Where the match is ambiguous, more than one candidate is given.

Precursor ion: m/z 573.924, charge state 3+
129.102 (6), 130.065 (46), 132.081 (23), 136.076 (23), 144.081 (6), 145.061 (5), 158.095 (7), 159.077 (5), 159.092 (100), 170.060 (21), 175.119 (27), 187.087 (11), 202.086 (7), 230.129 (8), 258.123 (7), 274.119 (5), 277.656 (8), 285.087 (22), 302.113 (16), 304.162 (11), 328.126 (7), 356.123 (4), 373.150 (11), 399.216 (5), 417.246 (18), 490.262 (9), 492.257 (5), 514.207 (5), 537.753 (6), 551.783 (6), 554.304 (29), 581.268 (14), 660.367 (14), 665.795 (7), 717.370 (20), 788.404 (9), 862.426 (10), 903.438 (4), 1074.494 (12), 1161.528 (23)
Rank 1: WDAWSGS[+27.9949]NAYHIER 0.85
Chemical formula: C77H102N22O24
Monoisotopic mass: 1718.7437 Da
Share of listed intensity explained: 62%
Cleavages seen: 10 of 13
From protein: Beta-crystallin A3 (CRYBA1, P05813)
Protein positions: 96-109
Neutral mass: 1718.750 Da
Residues whose order the peaks leave open: W1-D2, G6-N8
Fragment ions: imm Y 136.076 | int SG 145.061 | imm W 159.092 | y(1) 175.119 | int AW-28 230.129 | int AW 258.123 | a(2) 274.119 | y(4)^2 277.656 | b(2) 302.113 | y(2) 304.162 | b(3) 373.150 | y(3) 417.246 | y(9)^2 537.753 | y(4) 554.304 | y(10)^2 581.268 | y(11)-17^2 665.795 | y(5) 717.370 | y(6) 788.404 | y(9) 1074.494 | y(10) 1161.528

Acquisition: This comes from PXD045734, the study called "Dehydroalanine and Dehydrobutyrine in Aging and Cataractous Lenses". Sample from Homo sapiens. Sample details: material: lens fiber cells; extract: urea-insoluble fraction; lens region: outer nucleus. Digestion enzyme: trypsin. The mass spectrometer used was Q Exactive, with HCD as the fragmentation method.